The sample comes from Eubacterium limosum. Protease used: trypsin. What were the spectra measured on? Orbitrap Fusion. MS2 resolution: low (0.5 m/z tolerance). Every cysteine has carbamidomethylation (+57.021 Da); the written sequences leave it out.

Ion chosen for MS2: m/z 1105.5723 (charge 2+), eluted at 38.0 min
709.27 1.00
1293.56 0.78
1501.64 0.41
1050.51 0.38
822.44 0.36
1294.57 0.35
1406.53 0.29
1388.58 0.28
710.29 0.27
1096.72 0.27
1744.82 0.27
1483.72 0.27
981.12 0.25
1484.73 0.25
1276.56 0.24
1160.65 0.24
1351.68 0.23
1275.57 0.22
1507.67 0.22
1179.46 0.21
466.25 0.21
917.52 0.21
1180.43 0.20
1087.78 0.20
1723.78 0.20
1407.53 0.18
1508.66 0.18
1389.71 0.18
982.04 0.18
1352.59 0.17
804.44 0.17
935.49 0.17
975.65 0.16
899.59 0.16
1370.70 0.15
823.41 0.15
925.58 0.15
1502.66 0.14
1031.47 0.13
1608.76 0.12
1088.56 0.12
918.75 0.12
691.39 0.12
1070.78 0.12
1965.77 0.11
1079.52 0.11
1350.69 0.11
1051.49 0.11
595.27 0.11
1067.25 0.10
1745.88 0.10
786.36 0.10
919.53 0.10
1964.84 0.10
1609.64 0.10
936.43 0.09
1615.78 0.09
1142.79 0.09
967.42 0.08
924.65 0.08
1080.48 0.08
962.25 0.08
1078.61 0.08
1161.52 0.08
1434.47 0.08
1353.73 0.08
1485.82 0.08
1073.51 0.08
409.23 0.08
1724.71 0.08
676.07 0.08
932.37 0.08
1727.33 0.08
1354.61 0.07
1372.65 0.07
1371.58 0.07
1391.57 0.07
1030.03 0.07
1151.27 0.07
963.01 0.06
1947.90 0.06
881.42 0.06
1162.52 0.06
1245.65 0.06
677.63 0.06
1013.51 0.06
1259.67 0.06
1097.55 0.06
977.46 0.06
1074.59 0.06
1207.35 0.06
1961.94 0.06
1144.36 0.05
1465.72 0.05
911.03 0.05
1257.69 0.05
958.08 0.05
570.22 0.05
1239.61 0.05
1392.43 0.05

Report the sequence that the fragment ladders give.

Converting the precursor at m/z 1105.5723 (2+) to neutral mass gives 2209.130 Da.

y series (read from the C-terminus; start 19.018, water plus a proton):
y(n) 409.23: +390.21 = residues not identified by this step
y(n) 466.25: +57.02 = G
y(n) 595.27: +129.02 = E
y(n) 709.27: +114.00 = N
y(n) 822.44: +113.17 = L/I
y(n) 935.49: +113.05 = L/I
y(n) 1050.51: +115.02 = D
y(n) 1179.46: +128.95 = E
y(n) 1293.56: +114.10 = N
y(n) 1406.53: +112.97 = L/I
y(n) 1507.67: +101.14 = T
y(n) 1608.76: +101.09 = T
y(n) 1723.78: +115.02 = D
Taking the last y ion from MH+ leaves 486.36 = residues not identified by this step

b series, read from the N-terminus, beginning at a proton (1.007):
b(n) 804.44: +803.43 = residues not identified by this step
b(n) 917.52: +113.08 = L/I
b(n) 1031.47: +113.95 = N
b(n) 1160.65: +129.18 = E
b(n) 1275.57: +114.92 = D
b(n) 1501.64: +226.07 = a gap that may be E + P, or L/I + L/I (this step gives no order)
b(n) 1615.78: +114.14 = N
b(n) 1744.82: +129.04 = E
b(n) 1964.84: +220.02 = a gap that may be G + Y (this step gives no order)
The last b ion falls 227.29 short of MH+ minus water, which corresponds to a gap that may be A + R, or K/Q + V, or L/I + N (this step gives no order)

The complement of y 409.23 lies 162.93 from b 1964.84: Y

That gives <gap 486.36>DTTLNEDLLNEGY<gap 227.29>; these steps do not settle the rest. Any L could be I.

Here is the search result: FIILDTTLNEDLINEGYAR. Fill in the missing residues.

486.36 = FIIL (calculated 486.321)
227.29 = AR (calculated 227.138)
The whole peptide comes to 2209.127 Da, against 2209.130 measured.

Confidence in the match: 99%
Peak annotations: 409.23 [y3], 466.25 [y4], 595.27 [y5], 709.27 [y6], 822.44 [y7], 935.49 [y8], 1050.51 [y9], 1179.46 [y10], 1293.56 [y11], 1406.53 [y12], 1507.67 [y13], 1608.76 [y14], 1723.78 [y15], 975.65 [y17 2+], 804.44 [b7], 917.52 [b8], 1031.47 [b9], 1160.65 [b10], 1275.57 [b11], 1501.64 [b13], 1615.78 [b14], 1744.82 [b15], 1964.84 [b17], 1276.56 [y11-NH3], 786.36 [b7-H2O], 899.59 [b8-H2O], 1013.51 [b9-H2O], 1257.69 [b11-H2O], 1370.70 [b12-H2O], 1483.72 [b13-H2O], 1947.90 [b17-NH3], 1388.58 [b12 or y12-H2O], 1096.72 [p-H2O 2+], 710.29 [y6 iso1], 823.41 [y7 iso1], 936.43 [y8 iso1], 1051.49 [y9 iso1], 1294.57 [y11 iso1], 1407.53 [y12 iso1], 1502.66 [b13 iso1], 1508.66 [y13 iso1], 1609.64 [y14 iso1], 1724.71 [y15 iso1], 1745.88 [b15 iso1], 1965.77 [b17 iso1]